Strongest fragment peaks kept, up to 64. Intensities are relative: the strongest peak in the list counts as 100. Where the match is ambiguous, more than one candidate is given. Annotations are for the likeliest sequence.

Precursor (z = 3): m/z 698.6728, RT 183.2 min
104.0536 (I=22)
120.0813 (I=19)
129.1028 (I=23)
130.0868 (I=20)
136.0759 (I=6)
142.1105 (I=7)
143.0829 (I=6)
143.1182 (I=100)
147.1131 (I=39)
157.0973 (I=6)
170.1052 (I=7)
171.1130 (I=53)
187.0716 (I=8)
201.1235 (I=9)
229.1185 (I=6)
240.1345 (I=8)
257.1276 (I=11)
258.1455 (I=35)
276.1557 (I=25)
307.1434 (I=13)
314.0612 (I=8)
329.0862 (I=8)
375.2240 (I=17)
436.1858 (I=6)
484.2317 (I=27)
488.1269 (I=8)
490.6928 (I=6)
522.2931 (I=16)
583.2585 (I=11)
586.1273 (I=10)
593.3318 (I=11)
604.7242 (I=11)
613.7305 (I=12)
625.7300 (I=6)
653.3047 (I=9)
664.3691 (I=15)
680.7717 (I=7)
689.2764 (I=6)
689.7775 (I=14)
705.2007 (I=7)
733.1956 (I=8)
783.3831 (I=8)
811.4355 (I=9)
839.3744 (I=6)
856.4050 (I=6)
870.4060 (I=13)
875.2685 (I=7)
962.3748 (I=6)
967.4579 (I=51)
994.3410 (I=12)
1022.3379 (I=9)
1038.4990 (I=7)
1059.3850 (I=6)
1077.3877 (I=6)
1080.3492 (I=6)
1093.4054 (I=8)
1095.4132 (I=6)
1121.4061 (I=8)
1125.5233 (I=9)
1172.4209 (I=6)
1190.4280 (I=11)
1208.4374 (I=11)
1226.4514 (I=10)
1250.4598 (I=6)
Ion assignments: 120.0813 imm. F, 129.1028 y1-18, 130.0868 y1-17, 143.0829 b2, 147.1131 y1, 257.1276 b3, 307.1434 y2, 436.1858 y3, 484.2317 y8^2, 583.2585 y4, 653.3047 b7-17, 783.3831 y6, 839.3744 b9-17, 856.4050 b9, 870.4060 y7, 967.4579 y8, 1038.4990 y9, 1125.5233 y10
Match: AANWAGVGELSAPSSLFEC[Carbamidomethyl]K - secure
Mods: carbamidomethylation on C19
Chemical formula: C92H140N24O30S
Theoretical neutral mass: 2092.9888 Da
Precursor error: +3.7 ppm
Backbone bonds with an ion: 12 of 19
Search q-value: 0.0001
Protein match: Myomesin-3 (MYOM3, Q5VTT5)
Species: Homo sapiens
Neutral mass: 2092.997 Da
Order not shown by the fragments: W4-E9, S15-L16

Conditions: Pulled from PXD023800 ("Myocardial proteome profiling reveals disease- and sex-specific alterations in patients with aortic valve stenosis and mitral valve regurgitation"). Sample organism: Homo sapiens. SDS lysis, bead homogenisation, SP3 clean-up, trypsin/LysC digestion, StageTips; pooled peptide reference; nanoLC C18 200-min gradient; Q Exactive HF-X Top20 DDA (reference) or Orbitrap Fusion (individual samples); label-free. Conditions of this sample: run type: pooled QC; method: Q Exactive HF-X, label-free data-dependent acquisition, unfractionated. Proteins were digested with trypsin. Ions fragmented via HCD.